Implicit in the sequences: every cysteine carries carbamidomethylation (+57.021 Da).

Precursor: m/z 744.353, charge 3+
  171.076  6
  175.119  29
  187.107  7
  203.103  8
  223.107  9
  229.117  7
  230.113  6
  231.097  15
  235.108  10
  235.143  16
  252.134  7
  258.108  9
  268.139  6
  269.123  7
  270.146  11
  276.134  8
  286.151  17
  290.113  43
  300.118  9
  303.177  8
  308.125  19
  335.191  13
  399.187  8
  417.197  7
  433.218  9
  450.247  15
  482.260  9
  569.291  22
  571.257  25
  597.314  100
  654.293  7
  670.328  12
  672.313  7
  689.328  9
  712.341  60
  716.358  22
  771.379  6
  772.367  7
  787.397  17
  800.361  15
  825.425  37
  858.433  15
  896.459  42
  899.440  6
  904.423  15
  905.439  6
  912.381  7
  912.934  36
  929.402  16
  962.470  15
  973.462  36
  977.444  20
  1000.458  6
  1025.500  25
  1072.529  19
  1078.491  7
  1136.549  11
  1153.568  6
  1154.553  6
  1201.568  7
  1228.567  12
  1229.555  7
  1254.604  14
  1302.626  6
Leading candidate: GSYVGNRQDTQEALDFFQR - 99%
Modified residues: none
Calculated mass: 2230.0403 Da
Intensity explained: 54%
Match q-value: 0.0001
Measured neutral mass: 2230.037 Da
Order not fixed by the main ion series: G1-Y3, G5-D9
Explained peaks:
mz,ion
175.119,y1
229.117,internal-LD
230.113,internal-TQ
258.108,internal-QE
276.134,internal-FQ
286.151,y2-NH3
290.113,b3-H2O
303.177,y2
308.125,b3
433.218,y3-NH3
450.247,y3
597.314,y4
712.341,y5
825.425,y6
896.459,y7
904.423,y15-NH3²⁺
912.934,y15²⁺
962.470,y16²⁺
977.444,b9
1025.500,y8
1078.491,b10
1153.568,y9
1254.604,y10
Likely co-fragmented peptide: VSTEVDAAFSFSTK [z=2] - b2 187.107, y3 335.191, b4 417.197, y4 482.260, y5 569.291, y6 716.358, y7 787.397, y8 858.433, y9 973.462, y10 1072.529, y11 1201.568, y12 1302.626

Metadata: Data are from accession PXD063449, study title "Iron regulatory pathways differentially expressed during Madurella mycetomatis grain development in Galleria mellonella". Species of origin: Madurella mycetomatis. Recorded for this sample: strain: MM55; material: mycelia; treatment: iron limitation; time: 7 days; medium: iron-deplete yeast nitrogen base with glucose and glutamine, pH 6.5; extract: SDS lysate, FASP tryptic digest. The sample was digested using trypsin. Spectra were recorded on Q Exactive using HCD fragmentation.